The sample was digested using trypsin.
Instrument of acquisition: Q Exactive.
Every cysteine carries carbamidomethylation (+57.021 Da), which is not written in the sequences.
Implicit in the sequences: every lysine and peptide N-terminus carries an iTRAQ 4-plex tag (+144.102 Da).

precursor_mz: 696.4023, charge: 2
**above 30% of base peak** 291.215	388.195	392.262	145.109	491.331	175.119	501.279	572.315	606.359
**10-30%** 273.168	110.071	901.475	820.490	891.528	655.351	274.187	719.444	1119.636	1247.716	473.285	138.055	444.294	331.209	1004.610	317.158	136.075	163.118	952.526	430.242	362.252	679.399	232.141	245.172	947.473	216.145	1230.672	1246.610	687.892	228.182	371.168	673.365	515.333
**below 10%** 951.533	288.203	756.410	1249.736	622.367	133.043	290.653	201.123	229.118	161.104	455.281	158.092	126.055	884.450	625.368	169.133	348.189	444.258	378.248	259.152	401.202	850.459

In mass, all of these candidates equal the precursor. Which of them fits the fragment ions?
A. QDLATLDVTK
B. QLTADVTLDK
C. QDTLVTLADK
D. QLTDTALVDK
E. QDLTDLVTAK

QDLATLDVTK, choice A. Matches among the b and y ions: 15 for A, 5 for B, 5 for C, 3 for D and 8 for E.

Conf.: 99%
Fragment assignments: cleaved tag (145.109), int VT (201.123), int DL (229.118), a1 (245.172), b1 (273.168), y1-NH3 (274.187), y1 (291.215), b2-NH3 (371.168), b2 (388.195), y2 (392.262), int DLAT (401.202), a3 (473.285), y3 (491.331), b3 (501.279), b4 (572.315), y4 (606.359), b5-H2O (655.351), b5 (673.365), precursor-NH3^2 (687.892), y5 (719.444), y6 (820.490), b7-NH3 (884.450), y7 (891.528), b7 (901.475), y8 (1004.610), y9 (1119.636)